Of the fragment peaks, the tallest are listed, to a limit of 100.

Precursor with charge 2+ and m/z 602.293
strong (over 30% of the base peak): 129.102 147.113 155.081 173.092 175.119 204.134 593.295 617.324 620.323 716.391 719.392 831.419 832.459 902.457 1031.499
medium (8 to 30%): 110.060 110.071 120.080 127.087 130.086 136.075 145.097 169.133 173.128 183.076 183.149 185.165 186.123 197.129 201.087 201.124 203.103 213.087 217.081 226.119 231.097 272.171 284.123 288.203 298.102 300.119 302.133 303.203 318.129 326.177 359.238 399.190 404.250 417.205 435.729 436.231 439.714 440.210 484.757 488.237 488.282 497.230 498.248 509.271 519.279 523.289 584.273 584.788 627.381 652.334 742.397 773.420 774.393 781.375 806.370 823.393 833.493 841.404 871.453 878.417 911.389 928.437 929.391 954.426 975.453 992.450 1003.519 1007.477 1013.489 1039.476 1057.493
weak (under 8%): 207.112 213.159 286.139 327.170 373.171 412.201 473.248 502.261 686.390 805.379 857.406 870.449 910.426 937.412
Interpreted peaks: 175.119 y1 +R, 288.203 y2 +L, 359.238 y3 +A, 488.282 y4 +E, 617.324 y5 +E, 716.391 y6 +V, 831.419 y7 +D, 902.457 y8 +A, 1031.499 y9 +E, 173.092 b2 +AT, 302.133 b3 +E, 373.171 b4 +A, 1013.489 y9-H2O, 155.081 b2-H2O, 284.123 b3-H2O, 145.097 a2, 593.295 precursor-H2O²⁺, 286.139 ADV internal
First choice: ATEADVEEALR 0.99
PTMs: none | Molecular formula: C49H82N14O21 | Intensity explained: 33% | Backbone bonds with an ion: 9 of 10 | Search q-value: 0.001 | Precursor neutral mass: 1202.571 Da | Order not fixed by the main ion series: A1-T2

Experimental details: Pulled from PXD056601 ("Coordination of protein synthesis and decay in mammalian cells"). Derived from Mus musculus. Digestion: trypsin. The instrument was Orbitrap Exploris 480, and the fragmentation method was HCD.